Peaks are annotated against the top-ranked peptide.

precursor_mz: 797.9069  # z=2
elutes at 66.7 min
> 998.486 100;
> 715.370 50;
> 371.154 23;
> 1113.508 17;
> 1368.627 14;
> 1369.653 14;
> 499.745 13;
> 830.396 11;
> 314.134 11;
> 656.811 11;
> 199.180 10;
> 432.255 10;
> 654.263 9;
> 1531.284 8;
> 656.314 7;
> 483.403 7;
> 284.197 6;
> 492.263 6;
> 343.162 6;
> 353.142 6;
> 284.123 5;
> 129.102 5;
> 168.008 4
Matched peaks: {"199.180": "a2", "284.123": "int(DPA)", "284.197": "b3", "314.134": "int(PTD)", "371.154": "int(GPTD)", "432.255": "y4", "499.745": "y10++", "656.314": "y13++", "656.811": "y13++ M+1", "715.370": "y7", "830.396": "y8", "998.486": "y10", "1113.508": "y11", "1368.627": "y14"}
Putative IDs: {"LLGPTDPADGPEGSIR": "good, 90%"}
Formula: C68H111N19O25
Calculated monoisotopic mass: 1593.7999 Da
Mass error: -0.4 ppm
Share of listed intensity explained: 82%
Bonds covered: 7 of 15
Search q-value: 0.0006
Observed mass: 1593.799 Da
Residues whose order the peaks leave open: P4-T5, P7-A8, G10-E12, G13-R16

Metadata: Enzymatic digestion was performed using trypsin. How were the spectra acquired? On Q Exactive, using HCD.